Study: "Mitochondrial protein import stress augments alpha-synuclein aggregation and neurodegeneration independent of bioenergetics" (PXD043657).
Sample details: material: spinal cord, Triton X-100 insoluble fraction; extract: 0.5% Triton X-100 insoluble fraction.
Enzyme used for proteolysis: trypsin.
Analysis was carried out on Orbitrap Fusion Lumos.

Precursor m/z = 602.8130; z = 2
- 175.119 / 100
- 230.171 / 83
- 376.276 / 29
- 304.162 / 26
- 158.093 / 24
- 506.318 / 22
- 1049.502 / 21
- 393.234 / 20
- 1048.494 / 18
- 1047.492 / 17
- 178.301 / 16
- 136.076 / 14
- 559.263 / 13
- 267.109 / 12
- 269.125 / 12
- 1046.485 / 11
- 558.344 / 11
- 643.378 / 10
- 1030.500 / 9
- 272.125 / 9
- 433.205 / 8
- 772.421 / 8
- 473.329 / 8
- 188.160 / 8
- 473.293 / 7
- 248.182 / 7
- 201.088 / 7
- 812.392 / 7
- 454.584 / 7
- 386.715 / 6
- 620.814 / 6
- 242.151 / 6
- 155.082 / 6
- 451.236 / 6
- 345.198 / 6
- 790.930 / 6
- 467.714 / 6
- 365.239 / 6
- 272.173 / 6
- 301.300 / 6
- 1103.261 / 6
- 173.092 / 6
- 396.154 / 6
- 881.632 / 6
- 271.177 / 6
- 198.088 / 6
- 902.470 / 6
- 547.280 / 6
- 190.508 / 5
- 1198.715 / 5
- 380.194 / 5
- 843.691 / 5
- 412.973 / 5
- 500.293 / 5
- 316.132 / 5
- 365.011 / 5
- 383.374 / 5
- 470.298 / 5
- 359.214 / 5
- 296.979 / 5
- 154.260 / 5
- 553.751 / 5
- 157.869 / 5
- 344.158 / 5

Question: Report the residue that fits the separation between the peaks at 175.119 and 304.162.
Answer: For a gap of 129.043, the match is glutamate (E), with residue mass 129.043.

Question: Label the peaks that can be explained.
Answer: 175.119 = y1 +R, 304.162 = y2 +E, 433.205 = y3 +E, 812.392 = y6 +LHE, 393.234 = b1 +[TMT6plex]-Y, 506.318 = b2 +L, 643.378 = b3 +H, 772.421 = b4 +E, 386.715 = b4^2, 451.236 = b5^2 +E, 1030.500 = b6 +E, 158.093 = y1-NH3, 365.239 = a1, 380.194 = internal LHE, 396.154 = internal HEE, 136.076 = immonium Y, 230.171 = intact tag

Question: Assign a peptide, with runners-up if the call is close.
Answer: [TMT6plex]-YLHEEER
Estimated confidence: 95%

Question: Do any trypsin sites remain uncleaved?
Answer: Zero missed sites.

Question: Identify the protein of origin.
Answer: Sickle tail protein (Skt, A2AQ25), residues 714 to 720; it is shared, with other genes numbering 1.

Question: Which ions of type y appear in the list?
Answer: y1, y2, y3 and y6.